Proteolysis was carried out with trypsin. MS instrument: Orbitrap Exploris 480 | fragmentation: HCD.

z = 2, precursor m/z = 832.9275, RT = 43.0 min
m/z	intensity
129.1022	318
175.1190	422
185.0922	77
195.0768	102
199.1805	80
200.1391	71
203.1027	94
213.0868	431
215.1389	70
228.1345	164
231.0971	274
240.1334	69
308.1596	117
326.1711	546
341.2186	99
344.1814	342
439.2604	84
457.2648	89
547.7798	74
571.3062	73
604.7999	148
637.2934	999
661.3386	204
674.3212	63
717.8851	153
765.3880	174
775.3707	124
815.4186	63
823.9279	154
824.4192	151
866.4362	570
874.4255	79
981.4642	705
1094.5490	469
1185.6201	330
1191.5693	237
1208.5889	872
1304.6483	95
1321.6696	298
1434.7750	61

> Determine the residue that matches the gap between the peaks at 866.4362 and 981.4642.
The interval measures 115.0280 and matches aspartate (D), residue mass 115.0269.

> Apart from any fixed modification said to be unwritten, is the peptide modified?
No modifications to list.

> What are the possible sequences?
* ETLLNLDTKPYSDR, 99%

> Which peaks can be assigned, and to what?
y1: 175.12
int LN-CO: 200.14
a2: 203.10
b2-H2O: 213.09
int TL: 215.14
int LN: 228.13
b2: 231.10
b3-H2O: 326.17
int LLN: 341.22
b3: 344.18
b4: 457.26
y9^2: 547.78
b5: 571.31
y10^2: 604.80
y5: 637.29
y11^2: 661.34
y12^2: 717.89
y6: 765.39
p-H2O^2: 823.93
p-NH3^2: 824.42
y7: 866.44
y8: 981.46
y9: 1094.55
y10-NH3: 1191.57
y10: 1208.59
y11-NH3: 1304.65
y11: 1321.67

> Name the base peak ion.
The m/z 637.2934 peak is y5, meaning the last 5 residues (PYSDR), charge 1+.

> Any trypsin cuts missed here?
There are none.

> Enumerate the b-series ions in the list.
b2, b3, b4 and b5.

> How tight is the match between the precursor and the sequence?
Calc. m/z 832.9281, error -0.8 ppm.